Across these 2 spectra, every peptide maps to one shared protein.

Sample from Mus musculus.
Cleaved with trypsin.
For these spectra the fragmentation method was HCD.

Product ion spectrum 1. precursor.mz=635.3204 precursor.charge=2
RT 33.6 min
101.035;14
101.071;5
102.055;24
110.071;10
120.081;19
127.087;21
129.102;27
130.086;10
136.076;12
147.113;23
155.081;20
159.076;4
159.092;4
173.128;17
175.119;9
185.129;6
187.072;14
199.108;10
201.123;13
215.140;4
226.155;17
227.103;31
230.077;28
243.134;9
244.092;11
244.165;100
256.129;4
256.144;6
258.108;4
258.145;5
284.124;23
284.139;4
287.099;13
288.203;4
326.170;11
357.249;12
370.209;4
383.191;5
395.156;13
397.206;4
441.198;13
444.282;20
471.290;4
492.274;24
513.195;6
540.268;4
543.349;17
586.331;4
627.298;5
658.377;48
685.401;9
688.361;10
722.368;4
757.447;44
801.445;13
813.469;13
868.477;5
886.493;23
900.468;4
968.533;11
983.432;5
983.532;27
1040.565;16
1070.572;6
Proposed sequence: [Carbamyl]-GEGPEVDVSLPK
Conf.: 90%
Competing matches: none close
Fragment assignments: 101.035 (b1); 102.055 (imm E); 127.087 (int(GP-CO)); 129.102 (y1-H2O); 130.086 (y1-NH3); 147.113 (y1); 155.081 (int(GP)); 159.076 (int(EG-CO)); 173.128 (int(SL-CO)); 187.072 (int(EG)); 199.108 (int(PE-CO)); 201.123 (int(SL)); 226.155 (y2-H2O); 227.103 (int(PE)); 230.077 (b2); 244.165 (y2); 284.124 (int(EGP)); 287.099 (b3); 326.170 (int(PEV)); 357.249 (y3); 383.191 (int(GPEV)); 441.198 (int(PEVD)); 444.282 (y4); 492.274 (y9 2+); 513.195 (b5); 540.268 (int(PEVDV)); 543.349 (y5); 627.298 (int(PEVDVS)); 658.377 (y6); 757.447 (y7); 868.477 (y8-H2O); 886.493 (y8); 983.532 (y9); 1040.565 (y10)

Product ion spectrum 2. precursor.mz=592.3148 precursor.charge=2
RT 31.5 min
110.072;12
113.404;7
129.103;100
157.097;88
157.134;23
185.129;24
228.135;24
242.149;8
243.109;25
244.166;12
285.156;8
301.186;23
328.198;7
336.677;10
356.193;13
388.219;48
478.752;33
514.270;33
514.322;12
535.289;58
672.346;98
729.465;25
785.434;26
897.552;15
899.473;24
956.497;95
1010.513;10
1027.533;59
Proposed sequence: [Carbamyl]-LAGNLHFSGPK
Conf.: 85%
Competing matches: none close
Fragment assignments: 110.072 (imm H); 129.103 (a1); 157.097 (b1); 228.135 (b2); 243.109 (int(AGN)); 244.166 (y2); 285.156 (b3); 301.186 (y3); 336.677 (y6 2+); 356.193 (int(AGNL)); 388.219 (y4); 478.752 (y9 2+); 514.270 (y10 2+); 535.289 (y5); 672.346 (y6); 785.434 (y7); 899.473 (y8); 956.497 (y9); 1010.513 (y10-NH3); 1027.533 (y10)

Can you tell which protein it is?
AHNAK nucleoprotein (Ahnak, E9Q616).